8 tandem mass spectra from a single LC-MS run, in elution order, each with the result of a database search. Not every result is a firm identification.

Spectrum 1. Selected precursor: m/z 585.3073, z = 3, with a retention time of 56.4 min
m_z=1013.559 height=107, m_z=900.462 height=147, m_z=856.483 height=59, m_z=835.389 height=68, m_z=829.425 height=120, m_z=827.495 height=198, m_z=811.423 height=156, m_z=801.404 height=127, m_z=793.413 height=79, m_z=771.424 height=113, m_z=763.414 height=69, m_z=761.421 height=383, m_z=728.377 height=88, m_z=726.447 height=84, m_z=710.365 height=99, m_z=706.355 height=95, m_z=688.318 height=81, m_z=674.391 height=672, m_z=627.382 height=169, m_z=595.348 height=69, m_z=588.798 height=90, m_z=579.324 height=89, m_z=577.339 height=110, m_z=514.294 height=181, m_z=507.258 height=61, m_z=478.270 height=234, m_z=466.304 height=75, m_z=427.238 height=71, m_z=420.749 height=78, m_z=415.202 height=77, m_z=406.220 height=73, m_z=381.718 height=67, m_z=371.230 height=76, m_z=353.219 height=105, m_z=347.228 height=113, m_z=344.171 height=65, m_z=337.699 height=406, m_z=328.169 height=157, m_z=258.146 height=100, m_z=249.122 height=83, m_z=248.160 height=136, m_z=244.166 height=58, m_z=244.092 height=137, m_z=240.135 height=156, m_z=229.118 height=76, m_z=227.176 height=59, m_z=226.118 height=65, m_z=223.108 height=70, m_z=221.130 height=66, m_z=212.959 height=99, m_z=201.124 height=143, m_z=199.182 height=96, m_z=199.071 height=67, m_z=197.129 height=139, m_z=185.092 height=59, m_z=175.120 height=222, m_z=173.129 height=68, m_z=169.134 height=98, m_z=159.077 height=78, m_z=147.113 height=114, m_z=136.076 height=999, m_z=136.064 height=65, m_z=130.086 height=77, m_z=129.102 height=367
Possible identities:
1. EKLLEDTYSPVMVTK selected as M+1 | 0.99
Ion assignments: 147.113 y1 +K; 248.160 y2 +T; 347.228 y3 +V; 478.270 y4 +M; 577.339 y5 +V; 674.391 y6 +P; 337.699 y6²⁺; 761.421 y7 +S; 258.146 b2 +EK; 371.230 b3 +L; 728.377 b6 +LED; 829.425 b7 +T; 588.798 b10²⁺ +YSP; 129.102 y1-H2O; 130.086 y1-NH3; 240.135 b2-H2O; 353.219 b3-H2O; 466.304 b4-H2O; 595.348 b5-H2O; 710.365 b6-H2O; 811.423 b7-H2O; 406.220 b7-H2O²⁺; 169.134 internal PV-CO; 173.129 internal VT-CO; 185.092 internal SP; 197.129 internal PV; 199.182 internal LL-CO; 201.124 internal VT; 227.176 internal LL; 328.169 internal PVM; 415.202 internal SPVM; 427.238 internal PVMV; 136.076 immonium Y

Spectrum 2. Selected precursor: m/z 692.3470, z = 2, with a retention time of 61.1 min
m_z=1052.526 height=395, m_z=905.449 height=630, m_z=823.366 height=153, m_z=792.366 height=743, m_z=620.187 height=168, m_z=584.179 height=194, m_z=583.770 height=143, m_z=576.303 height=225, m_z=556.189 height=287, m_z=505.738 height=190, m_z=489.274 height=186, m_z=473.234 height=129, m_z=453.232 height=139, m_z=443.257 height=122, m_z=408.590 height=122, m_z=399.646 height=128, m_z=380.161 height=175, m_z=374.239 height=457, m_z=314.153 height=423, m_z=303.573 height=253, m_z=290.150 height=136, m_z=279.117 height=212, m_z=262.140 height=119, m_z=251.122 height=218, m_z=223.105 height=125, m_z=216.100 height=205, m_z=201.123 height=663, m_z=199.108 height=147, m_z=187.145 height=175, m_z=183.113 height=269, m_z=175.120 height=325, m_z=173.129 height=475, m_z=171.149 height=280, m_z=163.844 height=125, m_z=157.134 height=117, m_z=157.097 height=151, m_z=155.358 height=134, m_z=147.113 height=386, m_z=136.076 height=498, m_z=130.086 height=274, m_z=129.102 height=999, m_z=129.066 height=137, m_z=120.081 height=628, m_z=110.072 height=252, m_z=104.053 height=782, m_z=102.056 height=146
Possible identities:
1. VTMFLTDSN[+0.9840]NIK | 0.95
Ion assignments: 147.113 y1 +K; 374.239 y3 +NI; 489.274 y4 +N[+0.9840]; 576.303 y5 +S; 792.366 y7 +TD; 905.449 y8 +L; 453.232 y8²⁺; 1052.526 y9 +F; 201.123 b2 +VT; 129.102 y1-H2O; 130.086 y1-NH3; 583.770 y10-NH3²⁺; 183.113 b2-H2O; 314.153 b3-H2O; 173.129 a2; 251.122 internal MF-CO; 279.117 internal MF; 380.161 internal TMF; 104.053 immonium M; 120.081 immonium F

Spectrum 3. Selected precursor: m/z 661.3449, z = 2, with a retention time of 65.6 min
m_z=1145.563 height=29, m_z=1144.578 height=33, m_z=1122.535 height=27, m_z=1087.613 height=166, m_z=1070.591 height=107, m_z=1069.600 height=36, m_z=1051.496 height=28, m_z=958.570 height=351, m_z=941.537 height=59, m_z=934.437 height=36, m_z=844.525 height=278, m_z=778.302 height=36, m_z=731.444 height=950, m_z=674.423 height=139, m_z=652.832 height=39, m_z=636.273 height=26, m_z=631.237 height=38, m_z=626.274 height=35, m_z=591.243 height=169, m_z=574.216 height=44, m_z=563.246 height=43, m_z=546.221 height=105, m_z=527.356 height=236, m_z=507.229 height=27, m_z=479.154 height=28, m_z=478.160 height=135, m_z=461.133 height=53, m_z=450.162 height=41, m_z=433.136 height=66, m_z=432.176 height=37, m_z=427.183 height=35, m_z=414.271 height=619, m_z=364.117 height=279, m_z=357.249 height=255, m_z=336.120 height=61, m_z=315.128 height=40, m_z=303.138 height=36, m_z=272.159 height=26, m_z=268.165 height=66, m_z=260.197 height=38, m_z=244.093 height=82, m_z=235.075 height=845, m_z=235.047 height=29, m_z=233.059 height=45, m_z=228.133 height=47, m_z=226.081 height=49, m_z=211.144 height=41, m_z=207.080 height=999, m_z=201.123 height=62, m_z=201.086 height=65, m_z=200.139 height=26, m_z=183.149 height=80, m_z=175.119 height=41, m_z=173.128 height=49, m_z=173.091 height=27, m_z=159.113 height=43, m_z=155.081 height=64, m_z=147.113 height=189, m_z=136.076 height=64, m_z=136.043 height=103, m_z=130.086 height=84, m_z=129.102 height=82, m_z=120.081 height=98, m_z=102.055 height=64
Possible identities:
1. M[+31.9898]AENLGFLGPLK | 0.85
Ion assignments: 147.113 y1 +K; 260.197 y2 +L; 357.249 y3 +P; 414.271 y4 +G; 527.356 y5 +L; 674.423 y6 +F; 731.444 y7 +G; 844.525 y8 +L; 958.570 y9 +N; 1087.613 y10 +E; 235.075 b2 +M[+31.9898]A; 364.117 b3 +E; 478.160 b4 +N; 591.243 b5 +L; 129.102 y1-H2O; 130.086 y1-NH3; 941.537 y9-NH3; 1069.600 y10-H2O; 1070.591 y10-NH3; 461.133 b4-NH3; 574.216 b5-NH3; 631.237 b6-NH3; 778.302 b7-NH3; 136.043 a1; 207.080 a2; 336.120 a3; 450.162 a4; 563.246 a5; 652.832 parent-NH3²⁺; 155.081 internal GP; 173.091 internal AE-CO; 183.149 internal PL-CO; 200.139 internal NL-CO; 201.086 internal AE; 211.144 internal PL; 226.081 internal EN-H2O; 228.133 internal NL; 244.093 internal EN; 268.165 internal LGP; 315.128 internal AEN; 102.055 immonium E; 120.081 immonium F

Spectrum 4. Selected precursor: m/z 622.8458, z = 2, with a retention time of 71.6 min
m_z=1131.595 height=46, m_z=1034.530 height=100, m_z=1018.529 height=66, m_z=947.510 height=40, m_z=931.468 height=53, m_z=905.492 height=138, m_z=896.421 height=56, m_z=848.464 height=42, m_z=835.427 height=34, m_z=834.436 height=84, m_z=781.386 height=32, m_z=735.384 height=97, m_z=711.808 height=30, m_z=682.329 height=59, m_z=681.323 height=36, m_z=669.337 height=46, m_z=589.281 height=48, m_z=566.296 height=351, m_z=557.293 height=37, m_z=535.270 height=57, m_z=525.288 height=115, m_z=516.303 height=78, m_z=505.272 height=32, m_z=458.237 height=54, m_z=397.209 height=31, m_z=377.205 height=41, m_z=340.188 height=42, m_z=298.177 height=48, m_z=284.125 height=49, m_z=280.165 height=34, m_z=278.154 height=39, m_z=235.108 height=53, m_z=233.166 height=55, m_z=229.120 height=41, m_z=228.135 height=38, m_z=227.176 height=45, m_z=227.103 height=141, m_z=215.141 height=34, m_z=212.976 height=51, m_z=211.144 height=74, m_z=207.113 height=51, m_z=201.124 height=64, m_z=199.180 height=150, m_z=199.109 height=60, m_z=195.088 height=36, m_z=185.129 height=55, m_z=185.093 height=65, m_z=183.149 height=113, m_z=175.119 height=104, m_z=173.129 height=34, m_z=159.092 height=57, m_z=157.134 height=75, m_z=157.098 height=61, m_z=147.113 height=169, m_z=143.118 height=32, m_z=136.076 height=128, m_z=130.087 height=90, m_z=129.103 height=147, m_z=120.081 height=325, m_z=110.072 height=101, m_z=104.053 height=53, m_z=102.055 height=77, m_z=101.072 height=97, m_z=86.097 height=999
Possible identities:
1. LPEGISIWAMK | 0.90
Ion assignments: 147.113 y1 +K; 278.154 y2 +M; 535.270 y4 +WA; 735.384 y6 +SI; 848.464 y7 +I; 905.492 y8 +G; 1034.530 y9 +E; 1131.595 y10 +P; 566.296 y10²⁺; 211.144 b2 +LP; 340.188 b3 +E; 397.209 b4 +G; 129.103 y1-H2O; 130.087 y1-NH3; 557.293 y10-H2O²⁺; 183.149 a2; 173.129 internal IS-CO; 199.109 internal PE-CO; 201.124 internal IS; 227.103 internal PE; 284.125 internal PEG; 458.237 internal SIWA; 86.097 immonium L/I; 102.055 immonium E; 104.053 immonium M; 159.092 immonium W

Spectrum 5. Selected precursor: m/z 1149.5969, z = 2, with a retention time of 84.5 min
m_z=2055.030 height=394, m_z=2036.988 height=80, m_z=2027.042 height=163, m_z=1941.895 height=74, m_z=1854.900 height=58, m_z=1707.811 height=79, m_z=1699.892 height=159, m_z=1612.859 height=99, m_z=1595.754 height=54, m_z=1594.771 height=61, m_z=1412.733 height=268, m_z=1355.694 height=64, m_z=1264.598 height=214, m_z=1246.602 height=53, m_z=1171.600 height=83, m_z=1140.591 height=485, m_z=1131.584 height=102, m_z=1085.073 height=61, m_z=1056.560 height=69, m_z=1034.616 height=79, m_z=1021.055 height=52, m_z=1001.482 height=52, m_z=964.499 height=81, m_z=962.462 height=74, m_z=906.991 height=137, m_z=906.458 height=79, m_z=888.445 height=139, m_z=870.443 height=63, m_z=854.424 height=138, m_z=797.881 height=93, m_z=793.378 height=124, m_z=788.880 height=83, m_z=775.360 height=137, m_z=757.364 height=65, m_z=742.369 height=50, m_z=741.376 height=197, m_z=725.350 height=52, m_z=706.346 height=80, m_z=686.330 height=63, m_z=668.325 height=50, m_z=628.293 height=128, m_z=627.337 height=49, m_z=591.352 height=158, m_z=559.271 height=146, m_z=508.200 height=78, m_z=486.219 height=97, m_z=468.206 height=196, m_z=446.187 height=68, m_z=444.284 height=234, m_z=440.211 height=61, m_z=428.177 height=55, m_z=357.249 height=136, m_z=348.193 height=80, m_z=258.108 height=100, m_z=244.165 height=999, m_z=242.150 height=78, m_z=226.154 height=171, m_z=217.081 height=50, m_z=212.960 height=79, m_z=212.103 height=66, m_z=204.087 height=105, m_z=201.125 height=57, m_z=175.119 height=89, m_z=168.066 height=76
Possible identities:
1. EGALDLSSLGAIDTTQLFSLPK + a sodium ion in place of a proton (+21.982 Da) (site open) | 0.90
Ion assignments: 244.165 y2 +PK; 357.249 y3 +L; 444.284 y4 +S; 591.352 y5 +F; 1171.600 y10; 1355.694 y12 +AI; 1412.733 y13 +G; 1612.859 y15 +SL; 1699.892 y16 +S; 906.991 y17²⁺ +L; 964.499 y18²⁺ +D; 1021.055 y19²⁺ +L; 1056.560 y20²⁺ +A; 1085.073 y21²⁺ +G; 258.108 b3 +EGA; 486.219 b5 +LD; 686.330 b7 +LS; 1264.598 b13; 1594.771 b16 +TTQ; 1707.811 b17 +L; 1854.900 b18 +F; 2055.030 b20 +SL; 226.154 y2-H2O; 468.206 b5-H2O; 668.325 b7-H2O; 1246.602 b13-H2O; 2036.988 b20-H2O; 1140.591 parent-H2O²⁺; 201.125 internal LS; 242.150 internal QL; 348.193 internal LFS

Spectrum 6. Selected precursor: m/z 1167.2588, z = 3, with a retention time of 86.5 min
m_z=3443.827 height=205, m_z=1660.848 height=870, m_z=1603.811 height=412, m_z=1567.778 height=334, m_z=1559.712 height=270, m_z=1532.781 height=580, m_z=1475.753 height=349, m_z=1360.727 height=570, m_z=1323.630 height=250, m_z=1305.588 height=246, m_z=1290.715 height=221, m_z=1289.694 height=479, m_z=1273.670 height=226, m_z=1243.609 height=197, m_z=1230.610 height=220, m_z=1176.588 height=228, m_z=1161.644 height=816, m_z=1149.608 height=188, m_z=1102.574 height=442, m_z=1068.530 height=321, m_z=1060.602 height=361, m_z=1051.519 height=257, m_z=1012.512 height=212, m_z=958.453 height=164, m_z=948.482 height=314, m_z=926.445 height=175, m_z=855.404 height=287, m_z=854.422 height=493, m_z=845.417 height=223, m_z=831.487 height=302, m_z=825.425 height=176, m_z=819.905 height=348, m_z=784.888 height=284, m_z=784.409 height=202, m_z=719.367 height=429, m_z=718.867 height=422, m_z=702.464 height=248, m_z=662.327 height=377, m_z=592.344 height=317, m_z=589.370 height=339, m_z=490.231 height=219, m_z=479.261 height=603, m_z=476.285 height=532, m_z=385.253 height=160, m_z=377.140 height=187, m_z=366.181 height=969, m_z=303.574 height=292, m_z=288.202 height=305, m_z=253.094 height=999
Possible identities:
1. DHILLFNDAHFLMASLGAGDAQTTQELLSTLR selected as M+1 | 0.99
Ion assignments: 288.202 y2 +LR; 476.285 y4 +ST; 589.370 y5 +L; 702.464 y6 +L; 831.487 y7 +E; 1060.602 y9 +TQ; 1161.644 y10 +T; 1289.694 y11 +Q; 1360.727 y12 +A; 1475.753 y13 +D; 1532.781 y14 +G; 1603.811 y15 +A; 1660.848 y16 +G; 1230.610 y23²⁺; 253.094 b2 +DH; 366.181 b3 +I; 479.261 b4 +L; 592.344 b5 +L; 1176.588 b10; 1323.630 b11 +F; 662.327 b11²⁺; 718.867 b12²⁺ +L; 1567.778 b13 +M; 819.905 b14²⁺ +A; 948.482 b17²⁺ +SLG; 1012.512 b19²⁺ +AG; 854.422 b15-H2O²⁺; 490.231 internal LFND; 719.367 b12²⁺ isotope

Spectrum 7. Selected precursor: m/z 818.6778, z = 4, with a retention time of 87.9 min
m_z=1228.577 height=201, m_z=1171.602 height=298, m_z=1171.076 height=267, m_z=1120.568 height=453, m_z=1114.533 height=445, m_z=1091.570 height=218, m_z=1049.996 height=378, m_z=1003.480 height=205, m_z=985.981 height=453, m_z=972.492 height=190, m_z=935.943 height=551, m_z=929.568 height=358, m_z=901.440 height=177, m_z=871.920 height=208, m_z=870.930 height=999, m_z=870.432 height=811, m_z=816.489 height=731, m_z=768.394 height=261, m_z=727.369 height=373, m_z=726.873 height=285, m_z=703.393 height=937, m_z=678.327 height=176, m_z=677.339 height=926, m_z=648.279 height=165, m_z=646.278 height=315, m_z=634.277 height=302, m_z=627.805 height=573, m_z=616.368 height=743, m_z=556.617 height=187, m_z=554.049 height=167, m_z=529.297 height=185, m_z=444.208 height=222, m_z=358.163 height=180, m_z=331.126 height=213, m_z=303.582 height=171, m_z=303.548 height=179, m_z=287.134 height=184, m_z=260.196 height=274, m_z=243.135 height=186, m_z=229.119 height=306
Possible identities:
1. RFPEHTIMAGNVVTGEMVEELILSGADIIK selected as M+2 | 0.90
Ion assignments: 260.196 y2 +IK; 616.368 y6; 703.393 y7 +S; 816.489 y8 +L; 929.568 y9 +I; 768.394 b6; 627.805 b11²⁺; 677.339 b12²⁺ +V; 726.873 b13²⁺ +V; 870.432 b16²⁺ +TGE; 935.943 b17²⁺ +M; 1049.996 b19²⁺ +VE; 1114.533 b20²⁺ +E; 1171.076 b21²⁺ +L; 229.119 internal VE; 243.135 internal EL; 331.126 internal SGAD; 358.163 internal VEE; 727.369 b13²⁺ isotope; 870.930 b16²⁺ isotope

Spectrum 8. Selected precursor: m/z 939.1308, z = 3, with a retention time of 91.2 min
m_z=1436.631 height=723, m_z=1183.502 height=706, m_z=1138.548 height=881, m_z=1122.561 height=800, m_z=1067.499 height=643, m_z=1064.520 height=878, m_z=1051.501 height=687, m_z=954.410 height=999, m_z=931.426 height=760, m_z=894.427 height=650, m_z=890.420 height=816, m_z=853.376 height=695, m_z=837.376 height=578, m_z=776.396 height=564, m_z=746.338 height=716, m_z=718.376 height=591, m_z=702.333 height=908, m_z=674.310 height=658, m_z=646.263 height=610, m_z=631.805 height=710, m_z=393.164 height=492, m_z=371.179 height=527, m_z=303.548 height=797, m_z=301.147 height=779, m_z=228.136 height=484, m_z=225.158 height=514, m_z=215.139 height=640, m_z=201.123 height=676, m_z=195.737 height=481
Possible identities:
1. TAQFDISVASEIMAVLALTSSLEDM[+15.9949]R selected as M+1 | 0.55
2. TAQ[+0.9840]FDISVASEIMAVLALTSSLEDM[+15.9949]R | 0.05
Ion assignments for the leading candidate: 853.376 y7; 954.410 y8 +T; 1067.499 y9 +L; 1138.548 y10 +A; 301.147 b3 +TAQ; 890.420 y8-CH4SO; 746.338 b7-NH3

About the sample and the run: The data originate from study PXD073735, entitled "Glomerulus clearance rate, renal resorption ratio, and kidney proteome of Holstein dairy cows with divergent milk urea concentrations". The specimen is from Bos taurus. Sample details: strain: German Holstein; material: kidney cortex and medulla; medium: total mixed ration, 15% crude protein. The peptides result from digestion with trypsin. Instrument used: Q Exactive HF.